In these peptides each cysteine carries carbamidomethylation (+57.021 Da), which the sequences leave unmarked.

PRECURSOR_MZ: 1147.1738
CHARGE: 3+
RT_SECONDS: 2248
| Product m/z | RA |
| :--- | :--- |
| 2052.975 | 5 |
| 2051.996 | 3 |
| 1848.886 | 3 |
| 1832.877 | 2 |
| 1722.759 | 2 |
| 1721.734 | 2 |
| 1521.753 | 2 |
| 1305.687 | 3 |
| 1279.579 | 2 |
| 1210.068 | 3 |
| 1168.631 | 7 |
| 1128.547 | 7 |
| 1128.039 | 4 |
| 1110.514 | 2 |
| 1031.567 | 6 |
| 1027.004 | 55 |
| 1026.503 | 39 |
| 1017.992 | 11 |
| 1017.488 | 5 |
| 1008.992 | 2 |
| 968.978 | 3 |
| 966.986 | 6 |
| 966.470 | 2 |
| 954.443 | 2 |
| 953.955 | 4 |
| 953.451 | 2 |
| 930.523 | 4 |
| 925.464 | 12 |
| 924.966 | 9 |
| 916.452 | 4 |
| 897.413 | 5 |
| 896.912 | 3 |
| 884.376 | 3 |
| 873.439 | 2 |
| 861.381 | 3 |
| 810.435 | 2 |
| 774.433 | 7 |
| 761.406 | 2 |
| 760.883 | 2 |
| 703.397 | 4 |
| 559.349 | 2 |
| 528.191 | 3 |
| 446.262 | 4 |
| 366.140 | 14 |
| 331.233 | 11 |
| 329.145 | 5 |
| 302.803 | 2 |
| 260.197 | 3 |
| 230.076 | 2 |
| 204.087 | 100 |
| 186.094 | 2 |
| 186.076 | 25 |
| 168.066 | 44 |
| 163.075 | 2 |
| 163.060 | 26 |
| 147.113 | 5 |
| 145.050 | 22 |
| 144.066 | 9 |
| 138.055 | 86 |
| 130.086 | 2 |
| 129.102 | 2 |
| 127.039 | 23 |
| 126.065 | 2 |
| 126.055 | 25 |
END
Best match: DNVTNHHTGVAGSLDAIK, glycosylated (about 1591 Da of glycan, composition uncertain) 90%
Neutral mass: 3438.500 Da
Peaks accounted for: y1 +K = 147.11, y2 +I = 260.20, y3 +A = 331.23, y4 +D = 446.26, y5 +L = 559.35, y7 +GS = 703.40, y8 +A = 774.43, y10 +GV = 930.52, y11 +T = 1031.57, y12 +H = 1168.63, y13 +H = 1305.69, y15(2+) +TN = 760.88, y16(2+) +V = 810.44, b2 +DN = 230.08, b3 +V = 329.15, y1-H2O = 129.10, y1-NH3 = 130.09, oxonium HexNAc fragment = 138.06, oxonium HexNAc fragment = 144.07, oxonium HexNAc-2H2O = 168.07, oxonium HexNAc-H2O = 186.08, oxonium HexNAc = 204.09, oxonium HexHexNAc = 366.14, oxonium Hex2HexNAc = 528.19, Y0(2+) = 924.97, Y1(2+) = 1026.50, Y2(2+) = 1128.04, Y1 = 2052.00, Y0(2+) M+1 = 925.46, Y1(2+) M+1 = 1027.00, Y2(2+) M+1 = 1128.55

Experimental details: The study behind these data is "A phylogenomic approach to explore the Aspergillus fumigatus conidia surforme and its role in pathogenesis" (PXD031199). Conditions of this sample: material: conidial surface peptides (trypsin shaving); medium: potato dextrose agar. Proteolysis: trypsin. Spectra were acquired on Q Exactive HF.